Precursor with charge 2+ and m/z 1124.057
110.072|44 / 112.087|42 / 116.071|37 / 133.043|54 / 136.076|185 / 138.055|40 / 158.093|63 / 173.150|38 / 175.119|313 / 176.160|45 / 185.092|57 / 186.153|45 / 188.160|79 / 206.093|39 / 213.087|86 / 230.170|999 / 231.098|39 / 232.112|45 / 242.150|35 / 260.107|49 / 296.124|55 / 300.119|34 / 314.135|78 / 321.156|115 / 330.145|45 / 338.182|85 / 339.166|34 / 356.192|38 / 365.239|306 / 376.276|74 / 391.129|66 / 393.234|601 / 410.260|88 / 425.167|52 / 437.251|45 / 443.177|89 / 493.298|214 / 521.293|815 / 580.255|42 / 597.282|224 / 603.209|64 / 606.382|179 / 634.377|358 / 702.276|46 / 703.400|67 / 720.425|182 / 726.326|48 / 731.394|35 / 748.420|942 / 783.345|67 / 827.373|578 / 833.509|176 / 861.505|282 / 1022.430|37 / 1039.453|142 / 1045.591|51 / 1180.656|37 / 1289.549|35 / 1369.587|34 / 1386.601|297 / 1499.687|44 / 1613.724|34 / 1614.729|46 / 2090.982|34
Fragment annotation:
| m/z | ion |
|---|---|
| 230.170 | intact tag |
| 748.420 | b(4) |
| 521.293 | b(2) |
| 393.234 | b(1) |
| 827.373 | y(6) |
| 634.377 | b(3) |
| 175.119 | y(1) |
| 365.239 | a(1) |
| 1386.601 | y(11) |
| 861.505 | b(5) |
| 597.282 | y(4) |
| 493.298 | a(2) |
| 136.076 | immonium Y |
| 720.425 | a(4) |
| 606.382 | a(3) |
| 833.509 | a(5) |
| 1039.453 | y(8) |
| 321.156 | y(2)-NH3 |
| 443.177 | internal PDTE |
| 213.087 | internal PD |
| 338.182 | y(2) |
| 314.135 | internal PDT |
| 391.129 | internal TEC[+57.0215] |
| 603.209 | internal PDTEC[+57.0215] |
| 158.093 | y(1)-NH3 |
| 185.092 | internal PS |
| 296.124 | internal PDT-H2O |
| 133.043 | immonium C(cam) |
| 1045.591 | b(7) |
| 260.107 | internal C[+57.0215]V |
| 726.326 | y(5) |
| 1614.729 | y(13) M+1 |
| 702.276 | internal PDTEC[+57.0215]V |
| 232.112 | internal C[+57.0215]V-CO |
| 437.251 | y(3) |
| 1499.687 | y(12) |
| 580.255 | y(4)-NH3 |
| 112.087 | immonium R-NH3 |
| 231.098 | internal TE |
| 356.192 | internal QLN |
| 1022.430 | y(8)-NH3 |
| 1289.549 | y(10) |
| 731.394 | b(4)-NH3 |
| 242.150 | internal QL |
| 1369.587 | y(11)-NH3 |
| 1613.724 | y(13) |
Match: [+229.1629]-YQLNLPSYPDTEC[+57.0215]VYR
Est. probability: 99%
Modifications: a TMT 6/10/11-plex tag on the N-terminus and carbamidomethylation on C13
Chemical formula: C98[13C]4H152N23[15N]O31S
Calculated monoisotopic mass: 2246.0881 Da
Explained intensity: 90%
Bonds covered: 14 of 15
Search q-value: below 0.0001
Source protein: NAD(P)H-hydrate epimerase (Naxe, Q8K4Z3)
Location: 265-280
Protein's organism: Mus musculus
Measured neutral mass: 2246.099 Da

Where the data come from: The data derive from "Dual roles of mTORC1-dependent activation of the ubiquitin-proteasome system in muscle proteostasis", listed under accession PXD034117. Sample origin: Mus musculus. Proteomics of mouse muscle with chronic mTORC1 stimulation through muscle-specific Tsc1 deletion, with or without PKB/Akt stimulation, compared with controls. The study tests how mTORC1 drives ubiquitin-proteasome system stimulation and muscle atrophy. Experimental condition: material: skeletal muscle. Digestion: trypsin. Note that the instrument was Q Exactive HF.